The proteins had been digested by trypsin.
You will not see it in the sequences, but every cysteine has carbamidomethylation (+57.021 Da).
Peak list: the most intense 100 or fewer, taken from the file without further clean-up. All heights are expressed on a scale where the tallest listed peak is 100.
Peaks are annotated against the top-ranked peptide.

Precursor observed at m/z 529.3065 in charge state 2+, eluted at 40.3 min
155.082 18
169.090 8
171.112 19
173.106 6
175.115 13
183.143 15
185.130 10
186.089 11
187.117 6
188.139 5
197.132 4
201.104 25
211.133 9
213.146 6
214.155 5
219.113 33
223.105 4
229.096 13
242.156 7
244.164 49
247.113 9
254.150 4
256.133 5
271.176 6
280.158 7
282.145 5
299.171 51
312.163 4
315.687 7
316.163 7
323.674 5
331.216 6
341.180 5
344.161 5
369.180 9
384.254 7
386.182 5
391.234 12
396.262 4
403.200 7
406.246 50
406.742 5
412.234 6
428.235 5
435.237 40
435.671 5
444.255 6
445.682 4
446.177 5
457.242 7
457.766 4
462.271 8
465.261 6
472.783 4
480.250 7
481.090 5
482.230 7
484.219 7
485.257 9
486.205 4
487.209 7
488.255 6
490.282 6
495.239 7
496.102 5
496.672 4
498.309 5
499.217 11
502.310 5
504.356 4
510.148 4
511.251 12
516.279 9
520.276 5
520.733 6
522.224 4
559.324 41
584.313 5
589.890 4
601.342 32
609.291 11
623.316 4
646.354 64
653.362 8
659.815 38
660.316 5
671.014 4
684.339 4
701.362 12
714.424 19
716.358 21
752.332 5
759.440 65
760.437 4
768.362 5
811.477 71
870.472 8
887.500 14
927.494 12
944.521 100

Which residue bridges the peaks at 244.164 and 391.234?
Taking the difference yields 147.070, in agreement with phenylalanine (F), residue mass 147.068.

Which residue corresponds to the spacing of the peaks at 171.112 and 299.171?
The residue mass of glutamine (Q) is 128.059, which matches the gap of 128.059.

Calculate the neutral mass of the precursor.
From (m/z − 1.00728) × 2 we get 1056.598 Da.

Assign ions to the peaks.
171.112 (b2); 244.164 (y2); 271.176 (a3); 282.145 (b3-NH3); 299.171 (b3); 316.163 (internal PAF); 391.234 (y3); 403.200 (internal SPAF); 444.255 (y8²⁺); 462.271 (y4); 559.324 (y5); 646.354 (y6); 759.440 (y7); 760.437 (y7 iso1); 870.472 (y8-NH3); 887.500 (y8); 927.494 (y9-NH3); 944.521 (y9)

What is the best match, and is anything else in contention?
{"IGQLSPAFPK": "99%"}

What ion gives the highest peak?
m/z 944.521, ion y9, the last 9 residues (GQLSPAFPK), charge 1+.

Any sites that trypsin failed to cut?
No, none.

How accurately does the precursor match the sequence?
m/z (calc) = 529.3057; error = +1.6 ppm.